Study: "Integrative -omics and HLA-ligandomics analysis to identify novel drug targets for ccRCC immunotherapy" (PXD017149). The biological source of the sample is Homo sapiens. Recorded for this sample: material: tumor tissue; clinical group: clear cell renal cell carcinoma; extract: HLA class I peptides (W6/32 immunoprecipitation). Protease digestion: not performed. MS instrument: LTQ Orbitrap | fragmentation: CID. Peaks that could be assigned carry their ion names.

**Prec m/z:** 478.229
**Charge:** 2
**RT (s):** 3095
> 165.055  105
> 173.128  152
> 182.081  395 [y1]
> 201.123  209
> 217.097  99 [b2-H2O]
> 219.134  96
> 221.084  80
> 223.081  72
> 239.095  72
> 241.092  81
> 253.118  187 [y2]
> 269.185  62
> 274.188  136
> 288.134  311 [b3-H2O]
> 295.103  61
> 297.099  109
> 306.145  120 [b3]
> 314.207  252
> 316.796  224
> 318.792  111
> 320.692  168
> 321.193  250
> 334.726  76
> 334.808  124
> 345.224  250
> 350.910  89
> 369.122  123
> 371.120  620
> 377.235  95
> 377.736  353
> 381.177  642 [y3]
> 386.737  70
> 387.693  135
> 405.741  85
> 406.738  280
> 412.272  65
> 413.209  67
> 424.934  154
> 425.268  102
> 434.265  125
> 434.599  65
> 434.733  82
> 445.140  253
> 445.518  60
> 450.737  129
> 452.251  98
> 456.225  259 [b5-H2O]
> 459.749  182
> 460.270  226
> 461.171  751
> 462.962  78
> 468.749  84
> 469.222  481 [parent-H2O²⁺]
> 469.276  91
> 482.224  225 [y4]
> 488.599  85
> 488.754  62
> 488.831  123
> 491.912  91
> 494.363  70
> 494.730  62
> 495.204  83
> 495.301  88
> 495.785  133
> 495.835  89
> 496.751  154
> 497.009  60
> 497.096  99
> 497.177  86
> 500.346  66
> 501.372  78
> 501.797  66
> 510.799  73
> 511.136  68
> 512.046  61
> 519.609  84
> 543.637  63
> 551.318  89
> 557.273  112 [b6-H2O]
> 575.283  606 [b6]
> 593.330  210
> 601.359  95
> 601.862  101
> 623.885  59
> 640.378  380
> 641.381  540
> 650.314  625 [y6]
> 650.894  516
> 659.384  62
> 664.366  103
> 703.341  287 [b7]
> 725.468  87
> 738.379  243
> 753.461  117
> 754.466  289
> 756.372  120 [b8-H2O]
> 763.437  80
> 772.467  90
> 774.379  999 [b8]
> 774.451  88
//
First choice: FSAPATQAY [high, 99%]
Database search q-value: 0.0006
Protein match: Tensin-1 (TNS1, Q9HBL0)
Species: Homo sapiens